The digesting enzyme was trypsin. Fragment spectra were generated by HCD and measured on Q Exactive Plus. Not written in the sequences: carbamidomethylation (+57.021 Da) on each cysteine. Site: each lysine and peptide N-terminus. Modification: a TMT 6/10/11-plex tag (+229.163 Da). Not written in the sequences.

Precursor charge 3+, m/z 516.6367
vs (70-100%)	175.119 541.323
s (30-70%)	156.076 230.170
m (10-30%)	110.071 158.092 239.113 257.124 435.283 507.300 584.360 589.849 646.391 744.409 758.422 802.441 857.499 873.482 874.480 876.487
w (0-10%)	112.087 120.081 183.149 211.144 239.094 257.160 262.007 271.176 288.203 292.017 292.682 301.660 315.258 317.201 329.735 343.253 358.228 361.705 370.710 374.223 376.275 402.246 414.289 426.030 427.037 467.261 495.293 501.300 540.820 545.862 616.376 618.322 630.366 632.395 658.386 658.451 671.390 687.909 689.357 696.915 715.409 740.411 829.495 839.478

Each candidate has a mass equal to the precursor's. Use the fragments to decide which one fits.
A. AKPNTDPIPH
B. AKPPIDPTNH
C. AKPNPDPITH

C, AKPNPDPITH.

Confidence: 0.98
Peak identities: 110.07 -> imm(H), 156.08 -> y1, 230.17 -> whole tag, 239.11 -> y2-H2O, 257.12 -> y2, 329.74 -> b2 2+, 435.28 -> b4 2+, 467.26 -> y4, 541.32 -> b6 2+, 589.85 -> b7 2+, 646.39 -> b8 2+, 687.91 -> b9-H2O 2+, 696.92 -> b9 2+